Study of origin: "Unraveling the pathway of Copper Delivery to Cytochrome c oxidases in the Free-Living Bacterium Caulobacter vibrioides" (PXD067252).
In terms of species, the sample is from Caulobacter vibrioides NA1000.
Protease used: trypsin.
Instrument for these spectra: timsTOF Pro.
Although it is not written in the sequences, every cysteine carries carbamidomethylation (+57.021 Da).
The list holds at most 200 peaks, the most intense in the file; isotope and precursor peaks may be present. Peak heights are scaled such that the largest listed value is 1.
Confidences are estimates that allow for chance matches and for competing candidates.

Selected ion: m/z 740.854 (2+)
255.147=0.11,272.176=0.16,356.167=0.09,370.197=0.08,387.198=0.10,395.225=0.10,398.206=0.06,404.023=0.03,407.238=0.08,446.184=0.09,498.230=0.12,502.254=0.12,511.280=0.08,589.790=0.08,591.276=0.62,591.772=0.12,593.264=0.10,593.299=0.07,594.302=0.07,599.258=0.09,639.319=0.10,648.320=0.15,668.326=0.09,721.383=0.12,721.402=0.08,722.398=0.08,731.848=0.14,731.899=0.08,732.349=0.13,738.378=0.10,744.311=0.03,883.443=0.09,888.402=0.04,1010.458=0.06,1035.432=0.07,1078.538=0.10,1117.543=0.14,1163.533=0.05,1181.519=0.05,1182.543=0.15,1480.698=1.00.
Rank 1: WISEDEKADM[Oxidation]LK - highly likely, 90%
Formula: C64H101N15O23S | Theoretical neutral mass: 1479.6915 Da | Share of listed intensity explained: 34% | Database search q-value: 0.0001 | Protein match: Glycosyltransferase (CCNA_01065, A0A0H3C5G2) | Residues: 235-246 | Organism: Caulobacter vibrioides | Measured neutral mass: 1479.693 Da
Fragment assignments: a2 (272.18), b3 (387.20), y3 (407.24), b4-H2O (498.23), y10^2+ (591.28), y10^2+ iso1 (591.77), y5 (593.30), y6 (721.38), precursor-H2O^2+ (731.85), precursor-H2O^2+ iso1 (732.35), b7 (888.40), y10-H2O (1163.53), y10 (1181.52)